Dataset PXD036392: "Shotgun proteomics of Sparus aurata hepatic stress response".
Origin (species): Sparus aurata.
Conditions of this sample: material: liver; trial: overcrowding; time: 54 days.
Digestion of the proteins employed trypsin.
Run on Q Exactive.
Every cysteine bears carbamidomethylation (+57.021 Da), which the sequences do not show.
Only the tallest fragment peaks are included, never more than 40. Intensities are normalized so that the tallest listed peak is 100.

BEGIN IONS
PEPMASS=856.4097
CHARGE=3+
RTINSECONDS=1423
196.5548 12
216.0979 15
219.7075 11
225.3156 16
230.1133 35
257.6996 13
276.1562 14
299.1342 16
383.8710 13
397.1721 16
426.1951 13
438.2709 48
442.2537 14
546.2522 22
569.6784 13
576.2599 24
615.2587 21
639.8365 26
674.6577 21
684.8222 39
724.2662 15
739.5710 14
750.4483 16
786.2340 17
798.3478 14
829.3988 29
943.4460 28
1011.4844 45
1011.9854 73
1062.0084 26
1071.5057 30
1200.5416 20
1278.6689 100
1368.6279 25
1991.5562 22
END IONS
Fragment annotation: y4 at 438.2709, y7 at 750.4483, y12 at 1278.6689, y12++ at 639.8365, y19++ at 1011.4844, y20++ at 1062.0084, b3 at 230.1133, b6 at 546.2522, b4-H2O at 299.1342, int(PSTEEA) at 615.2587, y19++ M+1 at 1011.9854
Top candidate: SAASQTPSTEEAEPSQSEKPSPPPK (probable)
Monoisotopic mass: 2566.2035 Da; Precursor error: +1.5 ppm; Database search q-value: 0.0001; From protein: ATPase family AAA domain containing 3A (ATAD3A, A0A671VQ31); Position in protein: 1083-1107; Residues whose order the peaks leave open: S1-A3, S4-Q5, P7-E13, P14-E18, K19-S21, P22-K25